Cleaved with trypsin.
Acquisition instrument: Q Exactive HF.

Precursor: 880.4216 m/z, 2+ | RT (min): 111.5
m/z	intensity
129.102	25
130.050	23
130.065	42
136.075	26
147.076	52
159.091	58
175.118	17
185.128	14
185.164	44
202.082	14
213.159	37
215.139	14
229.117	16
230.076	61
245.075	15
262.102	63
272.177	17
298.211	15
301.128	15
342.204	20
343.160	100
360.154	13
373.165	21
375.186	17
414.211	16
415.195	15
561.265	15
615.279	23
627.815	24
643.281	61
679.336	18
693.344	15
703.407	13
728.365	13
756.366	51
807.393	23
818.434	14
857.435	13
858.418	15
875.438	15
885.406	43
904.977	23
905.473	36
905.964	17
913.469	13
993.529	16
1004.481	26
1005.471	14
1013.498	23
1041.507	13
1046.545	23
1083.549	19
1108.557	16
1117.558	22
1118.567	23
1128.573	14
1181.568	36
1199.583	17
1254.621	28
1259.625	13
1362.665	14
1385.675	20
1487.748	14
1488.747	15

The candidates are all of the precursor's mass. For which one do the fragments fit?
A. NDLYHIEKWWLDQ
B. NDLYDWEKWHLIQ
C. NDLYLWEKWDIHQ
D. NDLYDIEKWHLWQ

Option A. The b and y ion matches total 17 for A, 6 for B, 6 for C and 6 for D.

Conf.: 99%
Ions assigned: 130.050 -> y1-NH3 | 136.075 -> imm. Y | 147.076 -> y1 | 159.091 -> imm. W | 202.082 -> a2 | 229.117 -> int(DL) | 230.076 -> b2 | 245.075 -> y2-NH3 | 262.102 -> y2 | 301.128 -> int(YH) | 343.160 -> b3 | 373.165 -> int(WW) | 375.186 -> y3 | 414.211 -> int(LYH) | 415.195 -> int(WLD) | 561.265 -> y4 | 627.815 -> y9^2+ | 643.281 -> b5 | 756.366 -> b6 | 807.393 -> b12^2+ | 857.435 -> y6-H2O | 858.418 -> y6-NH3 | 875.438 -> y6 | 885.406 -> b7 | 1004.481 -> y7 | 1013.498 -> b8 | 1117.558 -> y8 | 1118.567 -> y8 isotope | 1181.568 -> b9-H2O | 1199.583 -> b9 | 1254.621 -> y9